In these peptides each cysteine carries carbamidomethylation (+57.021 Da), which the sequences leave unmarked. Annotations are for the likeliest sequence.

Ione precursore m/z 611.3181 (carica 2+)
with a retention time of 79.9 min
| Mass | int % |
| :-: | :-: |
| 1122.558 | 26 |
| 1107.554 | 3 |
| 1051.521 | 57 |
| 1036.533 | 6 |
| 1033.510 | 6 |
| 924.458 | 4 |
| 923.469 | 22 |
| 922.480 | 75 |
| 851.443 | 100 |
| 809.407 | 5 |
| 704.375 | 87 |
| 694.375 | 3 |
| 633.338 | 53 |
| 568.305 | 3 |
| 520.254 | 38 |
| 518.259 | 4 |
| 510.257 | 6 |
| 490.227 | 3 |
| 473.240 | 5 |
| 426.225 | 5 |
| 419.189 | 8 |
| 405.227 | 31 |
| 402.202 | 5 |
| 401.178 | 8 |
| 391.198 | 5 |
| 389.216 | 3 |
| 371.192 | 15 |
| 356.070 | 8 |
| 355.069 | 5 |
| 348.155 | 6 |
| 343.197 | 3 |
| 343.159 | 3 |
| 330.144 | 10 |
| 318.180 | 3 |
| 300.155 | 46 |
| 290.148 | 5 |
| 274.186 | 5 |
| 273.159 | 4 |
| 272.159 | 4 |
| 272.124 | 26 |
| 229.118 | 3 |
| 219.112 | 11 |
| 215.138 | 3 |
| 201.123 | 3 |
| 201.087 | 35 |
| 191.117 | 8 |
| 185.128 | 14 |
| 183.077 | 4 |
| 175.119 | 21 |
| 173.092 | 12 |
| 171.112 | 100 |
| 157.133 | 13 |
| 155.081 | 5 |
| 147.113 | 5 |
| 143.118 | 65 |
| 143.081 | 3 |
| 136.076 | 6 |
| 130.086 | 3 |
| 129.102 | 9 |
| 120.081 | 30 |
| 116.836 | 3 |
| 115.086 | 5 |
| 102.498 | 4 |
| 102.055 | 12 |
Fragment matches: {"175.119": "y1", "274.186": "y2", "405.227": "y3", "520.254": "y4", "633.338": "y5", "704.375": "y6", "851.443": "y7", "426.225": "y7++", "922.480": "y8", "1051.521": "y9", "1122.558": "y10", "171.112": "b2", "300.155": "b3", "371.192": "b4", "518.259": "b5", "1033.510": "y9-H2O", "143.118": "a2", "272.159": "a3", "343.197": "a4", "173.092": "internal AE-CO", "183.077": "internal AE-H2O", "191.117": "internal AF-CO", "201.087": "internal AE", "201.123": "internal LD-CO", "219.112": "internal AF", "229.118": "internal LD", "272.124": "internal AEA", "290.148": "internal AFA", "330.144": "internal EAF-H2O", "348.155": "internal EAF", "419.189": "internal AEAF", "102.055": "immonium E", "120.081": "immonium F"}
Match: VAEAFALDMVR (prob. 99%)
Modifications: none
Elemental formula: C54H88N14O16S
Precursor mass error: -0.6 ppm
Order taken from the database: none
Likely co-fragmented peptide: LALNDALTFDK (2+), giving y1 147.113, b2 185.128, y4 510.257, y6 694.375, y7 809.407, y9 1036.533

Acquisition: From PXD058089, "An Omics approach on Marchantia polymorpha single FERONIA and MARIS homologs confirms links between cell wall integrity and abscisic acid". Sample organism: Marchantia polymorpha. Recorded for this sample: run type: fraction series; material: thallus with rhizoids; pooled conditions: Tak-1, Tak-2, Mpfer-1, Mpmri-1; extract: strong cation exchange fractionation; fraction: SCX fraction 7. enzyme=trypsin. Acquisition details: instrument Q Exactive Plus, fragmentation HCD.